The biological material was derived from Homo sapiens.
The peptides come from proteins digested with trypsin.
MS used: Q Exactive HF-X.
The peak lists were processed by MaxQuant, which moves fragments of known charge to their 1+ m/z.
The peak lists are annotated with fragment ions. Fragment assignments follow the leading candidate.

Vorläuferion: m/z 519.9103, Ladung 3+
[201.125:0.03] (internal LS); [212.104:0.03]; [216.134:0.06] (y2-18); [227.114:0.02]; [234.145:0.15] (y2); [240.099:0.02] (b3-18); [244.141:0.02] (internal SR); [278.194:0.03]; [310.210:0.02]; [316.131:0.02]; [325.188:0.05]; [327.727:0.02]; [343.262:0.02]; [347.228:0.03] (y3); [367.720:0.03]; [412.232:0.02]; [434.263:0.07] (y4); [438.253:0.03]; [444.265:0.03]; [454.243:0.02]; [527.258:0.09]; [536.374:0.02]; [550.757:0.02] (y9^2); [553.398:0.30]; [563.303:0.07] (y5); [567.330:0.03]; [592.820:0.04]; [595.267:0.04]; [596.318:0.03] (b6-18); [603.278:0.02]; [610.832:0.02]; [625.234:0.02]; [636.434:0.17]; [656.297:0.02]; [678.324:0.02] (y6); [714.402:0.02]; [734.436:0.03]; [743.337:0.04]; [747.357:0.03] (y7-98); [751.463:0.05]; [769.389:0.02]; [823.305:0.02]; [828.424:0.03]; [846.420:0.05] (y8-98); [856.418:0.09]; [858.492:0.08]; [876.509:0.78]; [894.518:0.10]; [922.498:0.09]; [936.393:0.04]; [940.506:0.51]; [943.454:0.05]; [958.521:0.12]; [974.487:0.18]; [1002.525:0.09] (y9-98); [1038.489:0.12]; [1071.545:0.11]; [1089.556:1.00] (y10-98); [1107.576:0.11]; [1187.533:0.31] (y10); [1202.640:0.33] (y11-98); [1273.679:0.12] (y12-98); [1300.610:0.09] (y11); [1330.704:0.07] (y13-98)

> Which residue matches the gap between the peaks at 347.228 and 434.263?
Measured gap 87.035 versus residue mass 87.032: a match to serine (S).

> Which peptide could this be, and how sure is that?
1. EGALSRVS[Phospho]DESLSK [good, 95%]

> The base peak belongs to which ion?
It is y10-98 at m/z 1089.556: the last 10 residues (SRVSDESLSK), charge 1+ after loss of phosphoric acid.

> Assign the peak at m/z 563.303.
Peak m/z 563.303 -> y5: the last 5 residues (ESLSK), charge 1+.

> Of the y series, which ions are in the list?
y2, y3, y4, y5, y6, y9, y10 and y11.

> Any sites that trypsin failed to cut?
Yes: after R6 (1 in all).